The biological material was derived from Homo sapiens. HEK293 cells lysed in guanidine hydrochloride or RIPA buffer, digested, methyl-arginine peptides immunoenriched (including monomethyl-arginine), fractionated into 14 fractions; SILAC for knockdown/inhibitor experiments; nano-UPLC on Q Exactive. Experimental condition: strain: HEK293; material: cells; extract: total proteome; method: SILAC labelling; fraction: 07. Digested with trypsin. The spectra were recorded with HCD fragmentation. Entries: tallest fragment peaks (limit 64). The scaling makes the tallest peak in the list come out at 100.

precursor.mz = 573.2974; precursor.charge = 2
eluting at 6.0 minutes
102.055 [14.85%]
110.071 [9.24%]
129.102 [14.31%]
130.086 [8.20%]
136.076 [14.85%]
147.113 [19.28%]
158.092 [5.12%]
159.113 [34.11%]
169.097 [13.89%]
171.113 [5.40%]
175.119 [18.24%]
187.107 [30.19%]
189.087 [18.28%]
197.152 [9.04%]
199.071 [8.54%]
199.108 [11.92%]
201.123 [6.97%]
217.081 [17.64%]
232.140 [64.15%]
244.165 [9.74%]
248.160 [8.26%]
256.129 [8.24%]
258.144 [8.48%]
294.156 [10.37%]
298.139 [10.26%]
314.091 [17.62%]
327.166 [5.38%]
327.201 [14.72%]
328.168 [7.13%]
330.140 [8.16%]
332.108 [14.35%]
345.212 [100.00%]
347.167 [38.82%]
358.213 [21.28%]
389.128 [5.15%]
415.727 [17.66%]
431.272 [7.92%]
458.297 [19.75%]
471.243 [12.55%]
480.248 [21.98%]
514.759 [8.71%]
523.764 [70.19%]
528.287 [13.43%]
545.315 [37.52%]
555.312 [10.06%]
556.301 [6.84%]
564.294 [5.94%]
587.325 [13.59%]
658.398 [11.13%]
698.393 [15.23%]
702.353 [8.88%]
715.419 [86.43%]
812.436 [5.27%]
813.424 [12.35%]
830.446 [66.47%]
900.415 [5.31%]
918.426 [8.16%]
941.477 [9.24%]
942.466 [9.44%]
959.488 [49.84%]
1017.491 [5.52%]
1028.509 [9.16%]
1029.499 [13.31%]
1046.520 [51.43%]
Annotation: {"y1+ +K": 147.113, "y3+ +RQ": 431.272, "y4+ +N": 545.315, "y5+ +I": 658.398, "y6+ +G": 715.419, "y6++": 358.213, "y7+ +D": 830.446, "y7++": 415.727, "y8+ +E": 959.488, "y8++": 480.248, "y9+ +S": 1046.520, "y9++": 523.764, "b2+ +VS": 187.107, "y1-H2O+": 129.102, "y1-NH3+": 130.086, "y2-NH3+": 258.144, "y4-NH3+": 528.287, "y6-NH3+": 698.393, "y7-H2O+": 812.436, "y7-NH3+": 813.424, "y8-H2O+": 941.477, "y8-NH3+": 942.466, "y8-H2O++": 471.243, "y9-H2O+": 1028.509, "y9-NH3+": 1029.499, "y9-H2O++": 514.759, "b2-H2O+": 169.097, "b3-H2O+": 298.139, "a2+": 159.113, "parent-H2O++": 564.294, "internal GI": 171.113, "internal SE-CO": 189.087, "internal SE-H2O": 199.071, "internal SE": 217.081, "internal SED": 332.108, "internal SEDG": 389.128, "E immonium": 102.055}
First choice: VSEDGINRQK - 0.99
Modified residues: none; Chemical formula: C46H80N16O18; Theoretical neutral mass: 1144.5836 Da; Explained intensity: 64%; Protein: Alpha- and gamma-adaptin-binding protein p34 (AAGAB, Q6PD74); Location: 117-126; Protein's organism: Homo sapiens